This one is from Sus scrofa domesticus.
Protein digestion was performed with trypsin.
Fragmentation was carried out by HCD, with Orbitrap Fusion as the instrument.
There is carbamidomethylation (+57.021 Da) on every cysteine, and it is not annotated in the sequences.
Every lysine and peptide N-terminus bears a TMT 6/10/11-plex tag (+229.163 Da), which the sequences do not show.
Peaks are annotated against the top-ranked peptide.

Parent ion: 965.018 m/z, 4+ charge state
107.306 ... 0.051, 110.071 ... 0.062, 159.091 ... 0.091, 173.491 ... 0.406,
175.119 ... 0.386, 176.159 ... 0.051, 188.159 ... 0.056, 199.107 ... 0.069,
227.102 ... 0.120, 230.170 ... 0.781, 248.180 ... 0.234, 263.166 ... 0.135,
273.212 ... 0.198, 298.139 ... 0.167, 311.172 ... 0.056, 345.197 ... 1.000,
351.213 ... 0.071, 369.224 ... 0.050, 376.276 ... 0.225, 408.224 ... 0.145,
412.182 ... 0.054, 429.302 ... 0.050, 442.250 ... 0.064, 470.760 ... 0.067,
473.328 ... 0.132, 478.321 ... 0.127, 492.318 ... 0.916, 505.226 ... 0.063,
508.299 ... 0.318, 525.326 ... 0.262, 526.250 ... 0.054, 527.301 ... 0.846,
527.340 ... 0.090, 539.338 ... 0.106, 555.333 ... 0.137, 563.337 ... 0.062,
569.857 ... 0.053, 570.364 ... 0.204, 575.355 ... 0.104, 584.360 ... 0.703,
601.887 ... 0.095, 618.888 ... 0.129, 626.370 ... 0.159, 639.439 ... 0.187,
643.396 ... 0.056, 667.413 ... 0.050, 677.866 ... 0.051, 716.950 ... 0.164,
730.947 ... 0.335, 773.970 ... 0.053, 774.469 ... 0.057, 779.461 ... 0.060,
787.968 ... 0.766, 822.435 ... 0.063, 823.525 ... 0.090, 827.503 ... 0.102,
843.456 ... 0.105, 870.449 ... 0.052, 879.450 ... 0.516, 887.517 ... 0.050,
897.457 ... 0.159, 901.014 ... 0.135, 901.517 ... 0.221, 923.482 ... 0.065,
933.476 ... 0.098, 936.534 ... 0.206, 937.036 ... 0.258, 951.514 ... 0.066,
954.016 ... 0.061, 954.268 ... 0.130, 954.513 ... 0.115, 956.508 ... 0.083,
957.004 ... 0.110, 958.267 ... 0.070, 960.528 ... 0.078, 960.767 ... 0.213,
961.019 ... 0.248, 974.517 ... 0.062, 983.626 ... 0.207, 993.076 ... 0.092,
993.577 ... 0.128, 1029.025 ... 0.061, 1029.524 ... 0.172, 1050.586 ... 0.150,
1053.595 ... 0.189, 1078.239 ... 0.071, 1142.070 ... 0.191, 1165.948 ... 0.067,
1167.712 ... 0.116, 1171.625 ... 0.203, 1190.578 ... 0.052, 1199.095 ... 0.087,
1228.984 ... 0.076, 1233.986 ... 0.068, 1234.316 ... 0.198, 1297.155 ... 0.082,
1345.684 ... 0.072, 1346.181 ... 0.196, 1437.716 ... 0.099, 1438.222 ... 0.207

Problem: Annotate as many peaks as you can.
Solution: 159.091: imm W, 175.119: y1, 199.107: int. PE-CO, 227.102: int. PE, 230.170: intact tag, 263.166: y4(2+), 298.139: int. PEA, 311.172: int. PVN, 345.197: b1, 351.213: int. PPR, 408.224: int. PPVN, 412.182: int. NPEA, 429.302: int. AK, 442.250: b2, 470.760: y7(2+), 492.318: b5(2+), 508.299: y4-NH3, 525.326: y4, 526.250: int. PEAID, 527.301: y8(2+), 527.340: a3, 555.333: b3, 575.355: b7-H2O(2+), 584.360: b7(2+), 626.370: b4, 639.439: int. PIAK, 677.866: y11(2+), 730.947: b10(2+), 779.461: b11-NH3(2+), 787.968: b11(2+), 822.435: y6-NH3, 823.525: int. PIAKPS, 870.449: y15-H2O(2+), 879.450: y15(2+), 897.457: y24(3+), 901.014: b13(2+), 901.517: b13(2+) M+1, 923.482: y7-NH3, 936.534: b14(2+), 937.036: b14(2+) M+1, 960.767: parent-NH3(4+), 961.019: parent-NH3(4+) M+1, 983.626: b5, 993.076: b15(2+), 993.577: b15(2+) M+1, 1029.025: y18(2+), 1050.586: b16(2+), 1053.595: y8, 1142.070: y20(2+), 1167.712: b7, 1171.625: y30(3+), 1190.578: y21-NH3(2+), 1199.095: y21(2+), 1297.155: y23(2+), 1345.684: y24(2+), 1346.181: y24(2+) M+1, 1437.716: y26(2+), 1438.222: y26(2+) M+1

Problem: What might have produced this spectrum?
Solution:
1. DPIAKPSPPVNPEAIDTTSNSVDLTWQPPRR | near certain

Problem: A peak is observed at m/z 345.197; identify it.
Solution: Peak at m/z 345.197, assigned b1: the first residue (D), charge 1+.

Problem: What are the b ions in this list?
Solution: b1, b2, b3, b4, b5, b7, b10, b11, b13, b14, b15 and b16.

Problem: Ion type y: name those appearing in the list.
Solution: y1, y4, y7, y8, y11, y15, y18, y20, y21, y23, y24, y26 and y30.